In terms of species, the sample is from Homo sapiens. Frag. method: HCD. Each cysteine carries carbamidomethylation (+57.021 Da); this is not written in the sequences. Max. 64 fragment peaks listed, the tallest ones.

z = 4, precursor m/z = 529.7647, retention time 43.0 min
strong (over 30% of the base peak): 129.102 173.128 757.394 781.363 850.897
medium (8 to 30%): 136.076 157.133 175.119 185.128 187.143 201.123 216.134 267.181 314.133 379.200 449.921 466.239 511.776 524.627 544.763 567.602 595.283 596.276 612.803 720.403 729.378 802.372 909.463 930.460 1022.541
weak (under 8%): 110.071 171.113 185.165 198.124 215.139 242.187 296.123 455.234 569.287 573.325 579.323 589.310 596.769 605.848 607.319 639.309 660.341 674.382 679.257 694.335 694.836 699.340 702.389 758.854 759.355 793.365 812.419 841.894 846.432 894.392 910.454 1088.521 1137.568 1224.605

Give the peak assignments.
y1 (175.119), y3 (466.239), y4 (595.283), y5 (781.363), y6 (909.463), y6++ (455.234), y7 (1022.541), y7++ (511.776), y8 (1137.568), y8++ (569.287), y9 (1224.605), y9++ (612.803), y10++ (694.335), y11++ (758.854), y12++ (802.372), y13++ (850.897), y13+++ (567.602), y15+++ (639.309), b2 (201.123), b7 (729.378), y12-H2O++ (793.365), y13-H2O++ (841.894), a2 (173.128), int. SK-H2O (198.124), int. SK (216.134), int. LK (242.187), int. PSE-H2O (296.123), int. PSE (314.133), int. PSEYSD (679.257), immonium Y (136.076), y10++ isotope (694.836), y11++ isotope (759.355)

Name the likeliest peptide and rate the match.
SLSKPSEYSDLKWEYQR
ID confidence: 0.99

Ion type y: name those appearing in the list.
y1, y3, y4, y5, y6, y7, y8, y9, y10, y11, y12, y13 and y15.